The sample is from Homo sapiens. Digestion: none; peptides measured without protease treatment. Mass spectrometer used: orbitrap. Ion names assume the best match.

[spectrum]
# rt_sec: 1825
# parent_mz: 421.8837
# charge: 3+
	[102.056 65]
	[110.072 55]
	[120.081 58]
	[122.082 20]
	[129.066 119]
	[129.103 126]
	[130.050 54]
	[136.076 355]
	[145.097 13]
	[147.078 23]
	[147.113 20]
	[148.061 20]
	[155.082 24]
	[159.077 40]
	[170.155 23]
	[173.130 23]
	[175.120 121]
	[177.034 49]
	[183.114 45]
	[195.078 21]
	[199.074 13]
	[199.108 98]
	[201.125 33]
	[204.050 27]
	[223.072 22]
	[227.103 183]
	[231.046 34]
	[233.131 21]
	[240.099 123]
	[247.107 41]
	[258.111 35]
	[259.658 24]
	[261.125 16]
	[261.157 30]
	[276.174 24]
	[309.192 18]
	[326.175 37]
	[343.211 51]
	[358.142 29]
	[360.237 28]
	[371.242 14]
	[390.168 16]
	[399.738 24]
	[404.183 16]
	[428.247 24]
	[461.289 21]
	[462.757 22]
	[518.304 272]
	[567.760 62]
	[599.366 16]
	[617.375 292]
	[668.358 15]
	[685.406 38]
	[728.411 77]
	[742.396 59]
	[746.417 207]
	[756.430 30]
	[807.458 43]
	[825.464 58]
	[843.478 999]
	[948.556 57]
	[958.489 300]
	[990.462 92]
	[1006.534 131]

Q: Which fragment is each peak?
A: 102.056 a1 | 136.076 immonium Y | 159.077 internal GT | 175.120 y1 | 199.108 internal PE-CO | 227.103 internal PE | 233.131 internal YP-CO | 240.099 b2-H2O | 258.111 b2 | 259.658 y5(2+) | 261.125 internal YP | 309.192 y6(2+) | 326.175 internal PEV | 343.211 y3-NH3 | 360.237 y3 | 390.168 internal YPE | 461.289 y4 | 518.304 y5 | 599.366 y6-H2O | 617.375 y6 | 728.411 y7-H2O | 746.417 y7 | 825.464 y8-H2O | 843.478 y8 | 1006.534 y9

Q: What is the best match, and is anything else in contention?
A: EQYPEVGTGKR (confident)

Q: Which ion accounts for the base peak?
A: Peak at m/z 843.478, assigned y8: the last 8 residues (PEVGTGKR), charge 1+.

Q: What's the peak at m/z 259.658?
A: The peak at m/z 259.658 belongs to y5(2+), i.e. the last 5 residues (GTGKR), charge 2+.